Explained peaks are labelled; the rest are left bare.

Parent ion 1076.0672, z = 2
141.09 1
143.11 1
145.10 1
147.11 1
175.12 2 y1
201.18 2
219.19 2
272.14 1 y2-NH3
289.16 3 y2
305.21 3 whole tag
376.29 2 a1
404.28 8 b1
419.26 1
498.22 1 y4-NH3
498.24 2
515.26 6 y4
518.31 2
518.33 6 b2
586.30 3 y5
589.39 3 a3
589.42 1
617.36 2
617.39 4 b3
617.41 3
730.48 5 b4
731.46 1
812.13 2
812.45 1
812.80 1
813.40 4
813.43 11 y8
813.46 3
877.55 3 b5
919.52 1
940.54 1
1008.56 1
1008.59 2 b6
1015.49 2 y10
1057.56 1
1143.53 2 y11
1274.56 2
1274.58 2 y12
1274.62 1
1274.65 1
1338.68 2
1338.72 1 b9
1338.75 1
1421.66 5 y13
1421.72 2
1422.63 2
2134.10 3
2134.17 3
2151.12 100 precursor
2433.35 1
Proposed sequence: [iTRAQ8plex]-VNVLFMQSDGGLAPENR
Match probability: 0.99
Precursor mass error: +4.7 ppm; Matched intensity: 75%; Bond coverage: 12 of 16; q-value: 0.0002; Neutral mass: 2150.120 Da

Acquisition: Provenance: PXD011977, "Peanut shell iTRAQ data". Species sampled: Arachis hypogaea. Sample details: run type: fraction series; material: shell; extract: high-pH reversed-phase peptide fraction; itraq channels: mixed treatment conditions. The proteins underwent trypsin digestion. The measurements were made on TripleTOF 5600.